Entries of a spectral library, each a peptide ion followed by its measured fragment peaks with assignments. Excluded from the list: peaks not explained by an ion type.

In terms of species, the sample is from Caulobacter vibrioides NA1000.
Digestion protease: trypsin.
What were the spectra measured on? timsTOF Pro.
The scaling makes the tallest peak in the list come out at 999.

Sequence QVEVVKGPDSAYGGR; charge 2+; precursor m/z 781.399
1561.7955: 999 "prec"
879.3964: 97 "y9"
610.2919: 74 "y6"
1007.4926: 74 "y10"
555.3103: 56 "b5"
456.2426: 45 "b4"
822.3726: 41 "y8"
357.1758: 38 "b3"
1334.6709: 36 "y13"
1106.5542: 34 "y11"
439.2154: 29 "b4-NH3"
339.1664: 22 "b3-H2O"
438.2325: 19 "b4-H2O"
537.3087: 18 "b5-H2O"
683.4112: 17 "b6"
1205.6263: 12 "y12"
340.1503: 12 "b3-NH3"
452.2194: 10 "y4"
Confidence: 99%

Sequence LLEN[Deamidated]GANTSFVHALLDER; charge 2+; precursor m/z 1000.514
2000.0078: 999 "prec"
1773.8423: 61 "y16"
1529.7703: 57 "y14"
1644.7952: 40 "y15"
853.4522: 37 "y7"
304.1604: 29 "y2"
1886.9197: 20 "y17"
645.3553: 16 "y5"
532.2719: 15 "y4"
952.5208: 13 "y8"
Confidence: 90%

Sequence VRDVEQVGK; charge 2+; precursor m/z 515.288
1029.5681: 999 "prec"
727.3742: 260 "b6"
599.3128: 209 "b5"
826.4390: 116 "b7"
883.4646: 60 "b8"
470.2723: 35 "b4"
571.3170: 30 "a5"
303.2014: 25 "y3"
239.1508: 23 "b2-NH3"
414.2289: 15 "y4-NH3"
855.4738: 14 "a8"
710.3466: 14 "b6-NH3"
371.2042: 14 "b3"
560.3077: 14 "y5"
431.2668: 13 "y4"
Confidence: 99%